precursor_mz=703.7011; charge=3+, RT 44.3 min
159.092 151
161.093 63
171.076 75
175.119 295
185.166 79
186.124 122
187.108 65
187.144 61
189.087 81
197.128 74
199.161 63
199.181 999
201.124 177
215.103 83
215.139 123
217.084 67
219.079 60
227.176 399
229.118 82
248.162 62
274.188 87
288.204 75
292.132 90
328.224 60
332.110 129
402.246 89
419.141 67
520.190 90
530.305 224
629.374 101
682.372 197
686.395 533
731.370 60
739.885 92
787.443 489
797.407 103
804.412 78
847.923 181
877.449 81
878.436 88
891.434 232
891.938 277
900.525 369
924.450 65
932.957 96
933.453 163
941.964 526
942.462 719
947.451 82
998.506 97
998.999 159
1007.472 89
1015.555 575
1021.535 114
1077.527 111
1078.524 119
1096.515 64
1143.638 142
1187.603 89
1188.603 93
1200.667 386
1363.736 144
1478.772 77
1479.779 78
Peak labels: y1+ at 175.119, y2+ at 288.204, y3+ at 402.246, y4+ at 530.305, y5+ at 629.374, y6+ at 686.395, y7+ at 787.443, y8+ at 900.525, y9+ at 1015.555, y11+ at 1200.667, y12+ at 1363.736, y12++ at 682.372, y13+ at 1478.772, y13++ at 739.885, y14++ at 804.412, y15++ at 847.923, y16++ at 891.434, y17++ at 941.964, y18++ at 998.506, b2+ at 227.176, b3+ at 328.224, y13-NH3++ at 731.370, y17-H2O++ at 932.957, y17-NH3++ at 933.453, a2+ at 199.181, internal-TS-CO at 161.093, internal-TS-H2O at 171.076, internal-GK at 186.124, internal-LT-CO at 187.144, internal-TS at 189.087, internal-LT-H2O at 197.128, internal-DL-CO at 201.124, internal-LT at 215.139, internal-SE at 217.084, internal-DL at 229.118, internal-SED at 332.110, internal-SSED at 419.141, y16++ M+1 at 891.938, y17++ M+1 at 942.462, y18++ M+1 at 998.999, y13+ M+1 at 1479.779
Proposed sequence: LLTSSEDYGKDLTGVQNLR (prob. 0.99)
Modified residues: none
Error: +3.1 ppm
Intensity explained: 81%
Order not shown by the fragments: G9-K10

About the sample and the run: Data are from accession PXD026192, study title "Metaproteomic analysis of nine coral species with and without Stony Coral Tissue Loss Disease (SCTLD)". Experimental condition: organism: Pseudodiploria clivosa; material: coral nubbin (tissue with skeleton). Digestion was done with trypsin. Mass spectrometer used: Orbitrap Fusion Lumos.